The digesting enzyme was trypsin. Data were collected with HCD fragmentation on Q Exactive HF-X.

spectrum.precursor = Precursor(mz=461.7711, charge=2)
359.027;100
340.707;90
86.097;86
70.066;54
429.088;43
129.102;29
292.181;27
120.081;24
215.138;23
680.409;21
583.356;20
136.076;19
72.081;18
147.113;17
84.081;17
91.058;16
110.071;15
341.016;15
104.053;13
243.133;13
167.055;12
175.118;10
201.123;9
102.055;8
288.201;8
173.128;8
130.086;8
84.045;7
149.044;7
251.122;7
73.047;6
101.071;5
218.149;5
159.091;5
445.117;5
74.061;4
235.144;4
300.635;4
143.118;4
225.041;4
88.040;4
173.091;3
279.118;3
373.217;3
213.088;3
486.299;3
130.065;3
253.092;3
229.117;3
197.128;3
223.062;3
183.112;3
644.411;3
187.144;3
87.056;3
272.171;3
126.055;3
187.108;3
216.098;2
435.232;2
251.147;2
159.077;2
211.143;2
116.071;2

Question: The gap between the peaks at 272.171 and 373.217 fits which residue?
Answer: The spacing of 101.046 matches threonine (T), whose residue mass is 101.048.

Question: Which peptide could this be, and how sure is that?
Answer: LEPPLTPR
Chance of being right: 99%

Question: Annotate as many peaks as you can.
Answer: 70.066 = imm. P, 74.061 = imm. T, 84.045 = imm. E-H2O, 86.097 = imm. L/I, 102.055 = imm. E, 175.118 = y1, 211.143 = PL internal, 215.138 = a2, 235.144 = y4-NH3++, 243.133 = b2, 272.171 = y2, 292.181 = y5++, 340.707 = y6++, 373.217 = y3, 486.299 = y4, 583.356 = y5, 680.409 = y6

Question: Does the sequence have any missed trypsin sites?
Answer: Zero missed sites.

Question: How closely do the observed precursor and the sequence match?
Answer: theoretical_mz=461.7715; error=-0.8 ppm.

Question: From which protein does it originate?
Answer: Uncharacterized protein C15orf39 (C15orf39, Q6ZRI6), residues 359 to 366.

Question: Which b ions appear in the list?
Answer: b2.